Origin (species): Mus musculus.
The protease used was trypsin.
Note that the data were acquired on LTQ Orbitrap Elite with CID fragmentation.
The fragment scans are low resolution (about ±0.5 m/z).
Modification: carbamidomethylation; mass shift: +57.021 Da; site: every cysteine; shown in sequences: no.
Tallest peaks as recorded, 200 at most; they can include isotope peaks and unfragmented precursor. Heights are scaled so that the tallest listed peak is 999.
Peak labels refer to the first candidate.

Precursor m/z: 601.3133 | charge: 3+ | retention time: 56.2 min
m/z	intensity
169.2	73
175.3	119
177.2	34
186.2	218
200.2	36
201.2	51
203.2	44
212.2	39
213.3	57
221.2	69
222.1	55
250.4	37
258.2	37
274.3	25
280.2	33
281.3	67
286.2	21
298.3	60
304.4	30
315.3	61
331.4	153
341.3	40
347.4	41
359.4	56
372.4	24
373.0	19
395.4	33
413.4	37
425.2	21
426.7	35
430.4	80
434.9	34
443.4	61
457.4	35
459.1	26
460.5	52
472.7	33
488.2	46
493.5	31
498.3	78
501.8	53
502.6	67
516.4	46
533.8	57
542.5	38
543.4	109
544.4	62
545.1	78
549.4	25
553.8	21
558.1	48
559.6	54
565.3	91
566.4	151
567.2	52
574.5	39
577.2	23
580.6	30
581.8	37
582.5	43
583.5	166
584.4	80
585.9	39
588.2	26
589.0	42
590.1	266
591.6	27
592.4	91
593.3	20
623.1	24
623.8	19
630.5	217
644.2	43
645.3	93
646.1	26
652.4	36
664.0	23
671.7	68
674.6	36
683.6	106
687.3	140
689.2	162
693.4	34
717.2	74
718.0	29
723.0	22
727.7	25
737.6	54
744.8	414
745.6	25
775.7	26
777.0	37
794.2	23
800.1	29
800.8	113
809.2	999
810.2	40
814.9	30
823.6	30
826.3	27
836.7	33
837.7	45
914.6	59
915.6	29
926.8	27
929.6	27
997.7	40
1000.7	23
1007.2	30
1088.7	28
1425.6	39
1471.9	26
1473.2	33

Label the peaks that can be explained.
  175.3 y1
  331.4 y2
  460.5 y3
  559.6 y4
  566.4 y9²⁺
  630.5 y10²⁺
  687.3 y11²⁺
  744.8 y12²⁺
  809.2 y13²⁺
  186.2 b2
  315.3 b3
  430.4 b4
  543.4 b5
  1471.9 b13
  443.4 y3-NH3
  542.5 y4-NH3
  169.2 b2-NH3
  298.3 b3-NH3

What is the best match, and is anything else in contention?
{"GQEDLKEQLAMVERR": 0.99}

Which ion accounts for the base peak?
You are looking at y13²⁺ at m/z 809.2, which corresponds to the last 13 residues (EDLKEQLAMVERR), charge 2+.